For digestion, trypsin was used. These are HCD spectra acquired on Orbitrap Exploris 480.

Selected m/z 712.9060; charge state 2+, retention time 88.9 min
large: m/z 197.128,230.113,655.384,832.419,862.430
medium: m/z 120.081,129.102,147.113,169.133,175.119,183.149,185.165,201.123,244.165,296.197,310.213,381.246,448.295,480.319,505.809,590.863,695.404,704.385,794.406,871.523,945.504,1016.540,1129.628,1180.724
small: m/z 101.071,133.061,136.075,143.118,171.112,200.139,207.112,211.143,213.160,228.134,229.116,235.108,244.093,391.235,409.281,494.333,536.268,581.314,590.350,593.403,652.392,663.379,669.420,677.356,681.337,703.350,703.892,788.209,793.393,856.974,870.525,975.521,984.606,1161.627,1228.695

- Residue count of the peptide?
  13 residues long.

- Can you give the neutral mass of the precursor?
  1423.797 Da, obtained as 2 × (m/z − 1.00728).

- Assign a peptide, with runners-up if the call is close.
  VPVLAIPENTPFK
How sure: 90%
Runners-up: -

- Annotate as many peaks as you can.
  120.081 is F immonium | 129.102 is y1-H2O | 147.113 is y1 | 169.133 is a2 | 197.128 is b2 | 296.197 is b3 | 310.213 is internal PVL | 391.235 is y3 | 409.281 is b4 | 480.319 is b5 | 494.333 is internal PVLAI | 593.403 is b6 | 663.379 is y12++ | 832.419 is y7 | 945.504 is y8 | 1016.540 is y9 | 1129.628 is y10 | 1228.695 is y11

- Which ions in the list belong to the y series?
  y1, y3, y7, y8, y9, y10, y11 and y12.